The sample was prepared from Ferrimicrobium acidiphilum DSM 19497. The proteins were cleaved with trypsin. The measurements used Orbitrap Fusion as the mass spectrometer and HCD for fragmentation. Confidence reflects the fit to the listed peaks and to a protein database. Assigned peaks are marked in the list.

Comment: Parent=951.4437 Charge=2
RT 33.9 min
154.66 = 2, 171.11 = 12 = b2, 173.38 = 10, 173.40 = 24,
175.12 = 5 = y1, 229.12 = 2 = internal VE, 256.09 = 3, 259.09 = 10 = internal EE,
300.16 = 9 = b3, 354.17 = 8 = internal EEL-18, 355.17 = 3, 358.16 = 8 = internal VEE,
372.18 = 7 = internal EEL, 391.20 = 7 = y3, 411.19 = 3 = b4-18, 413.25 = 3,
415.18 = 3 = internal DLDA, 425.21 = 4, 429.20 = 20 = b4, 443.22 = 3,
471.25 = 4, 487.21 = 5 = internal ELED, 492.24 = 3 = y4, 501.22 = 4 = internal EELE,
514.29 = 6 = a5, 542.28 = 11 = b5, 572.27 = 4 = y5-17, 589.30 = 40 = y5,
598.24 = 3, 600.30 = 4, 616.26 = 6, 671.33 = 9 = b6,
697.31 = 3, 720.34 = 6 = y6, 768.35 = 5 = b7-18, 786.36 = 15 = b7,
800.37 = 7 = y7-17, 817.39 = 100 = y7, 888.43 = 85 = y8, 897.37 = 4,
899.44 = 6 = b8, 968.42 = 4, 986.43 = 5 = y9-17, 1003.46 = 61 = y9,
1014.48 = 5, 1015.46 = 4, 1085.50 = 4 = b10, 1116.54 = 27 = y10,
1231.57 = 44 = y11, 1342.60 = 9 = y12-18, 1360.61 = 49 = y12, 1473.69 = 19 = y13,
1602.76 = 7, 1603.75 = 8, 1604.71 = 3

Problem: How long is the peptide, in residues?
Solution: Length: 17 residues.

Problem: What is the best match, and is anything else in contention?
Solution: AVEELEDLDAPMPTSQ[+0.9840]R [secure]

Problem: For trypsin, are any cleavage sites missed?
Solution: Missed sites: 0.

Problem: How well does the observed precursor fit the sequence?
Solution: The m/z should be 951.4435 in theory, so the error is +0.2 ppm.